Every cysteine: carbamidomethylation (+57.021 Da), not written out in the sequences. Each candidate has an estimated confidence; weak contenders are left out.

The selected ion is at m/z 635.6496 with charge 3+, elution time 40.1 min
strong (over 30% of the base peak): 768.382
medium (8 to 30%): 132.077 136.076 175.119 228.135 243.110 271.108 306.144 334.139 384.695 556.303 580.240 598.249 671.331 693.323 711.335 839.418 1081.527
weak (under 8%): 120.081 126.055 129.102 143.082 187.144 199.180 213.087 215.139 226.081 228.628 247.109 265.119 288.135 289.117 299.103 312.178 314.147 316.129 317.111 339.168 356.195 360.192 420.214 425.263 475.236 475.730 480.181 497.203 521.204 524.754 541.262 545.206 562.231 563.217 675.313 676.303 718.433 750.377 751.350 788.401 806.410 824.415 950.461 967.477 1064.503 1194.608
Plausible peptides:
#1 (+42.01)-QYYTLLNQAPDMLHR: 0.85
Modifications: acetylation on the N-terminus
Molecular formula: C85H129N23O25S
Bond coverage: 13 of 14
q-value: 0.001
Protein: Ras GTPase-activating protein-binding protein 1 (G3BP1, Q13283)
Protein's organism: Homo sapiens
Measured neutral mass: 1903.927 Da
Stretches of unproven order: Q1-Y2
Marked peaks:
- 136.076: imm(Y)
- 143.082: a1
- 175.119: y1
- 187.144: internal-TL-28
- 213.087: internal-PD
- 215.139: internal-TL
- 228.135: internal-LN
- 243.110: internal-NQ
- 247.109: internal-YT-18
- 265.119: internal-YT
- 306.144: a2
- 312.178: y2
- 314.147: internal-NQA
- 316.129: b2-18
- 317.111: b2-17
- 334.139: b2
- 356.195: internal-LNQ
- 384.695: y6^2+
- 420.214: y7^2+
- 425.263: y3
- 475.236: y8-18^2+
- 475.730: y8-17^2+
- 480.181: b3-17
- 497.203: b3
- 541.262: y9^2+
- 556.303: y4
- 580.240: b4-18
- 598.249: b4
- 671.331: y5
- 693.323: b5-18
- 711.335: b5
- 750.377: y6-18
- 751.350: y6-17
- 768.382: y6
- 806.410: b6-18
- 824.415: b6
- 839.418: y7
- 967.477: y8
- 1064.503: y9-17
- 1081.527: y9
- 1194.608: y10

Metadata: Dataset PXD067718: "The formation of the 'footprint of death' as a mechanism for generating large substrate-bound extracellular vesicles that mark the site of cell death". Sample organism: Homo sapiens. Sample details: strain: A431; treatment: BH3-mimetic cocktail (ABT-737 plus S63845); dose: 2.5 µM ABT-737, 0.5 µM S63845. Proteins were digested with trypsin. Mass spectrometer: Orbitrap Eclipse. Fragmentation method: HCD.